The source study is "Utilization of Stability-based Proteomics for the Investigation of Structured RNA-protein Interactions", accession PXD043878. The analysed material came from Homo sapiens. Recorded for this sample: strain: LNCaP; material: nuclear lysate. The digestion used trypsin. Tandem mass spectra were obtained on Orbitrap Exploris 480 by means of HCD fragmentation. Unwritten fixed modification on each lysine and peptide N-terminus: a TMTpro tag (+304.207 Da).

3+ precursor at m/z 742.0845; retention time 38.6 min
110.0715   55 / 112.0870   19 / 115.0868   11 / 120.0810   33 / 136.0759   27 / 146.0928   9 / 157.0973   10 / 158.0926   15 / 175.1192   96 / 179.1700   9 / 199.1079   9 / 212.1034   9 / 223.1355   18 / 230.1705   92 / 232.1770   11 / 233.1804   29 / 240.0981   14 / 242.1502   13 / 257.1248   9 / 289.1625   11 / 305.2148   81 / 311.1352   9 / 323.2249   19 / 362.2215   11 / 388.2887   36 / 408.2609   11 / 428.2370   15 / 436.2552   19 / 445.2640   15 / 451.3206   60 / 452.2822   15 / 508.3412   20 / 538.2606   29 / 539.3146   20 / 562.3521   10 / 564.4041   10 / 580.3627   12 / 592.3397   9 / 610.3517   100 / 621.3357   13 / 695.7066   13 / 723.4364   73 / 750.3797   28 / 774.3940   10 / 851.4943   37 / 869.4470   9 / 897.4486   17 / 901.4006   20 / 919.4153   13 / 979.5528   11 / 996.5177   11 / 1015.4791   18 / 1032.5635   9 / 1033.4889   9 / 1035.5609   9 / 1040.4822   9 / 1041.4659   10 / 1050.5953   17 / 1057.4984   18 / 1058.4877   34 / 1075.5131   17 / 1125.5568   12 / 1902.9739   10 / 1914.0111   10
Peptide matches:
1) MGQEFVESKEK, 99%
PTMs: only the fixed ones
Molecular formula: C80[13C]21H165N17[15N]6O29S
Precursor mass error: -3.3 ppm
Backbone bonds with an ion: 8 of 10
Species: Homo sapiens
Residues whose order the peaks leave open: G2-Q3, S8-K9
Peak assignments: 120.08 imm F, 305.21 tag ion, 408.26 a1, 436.26 b1, 451.32 y1, 562.35 y2-18, 580.36 y2, 621.34 b3, 750.38 b4, 869.45 a5, 897.45 b5, 996.52 b6, 1125.56 b7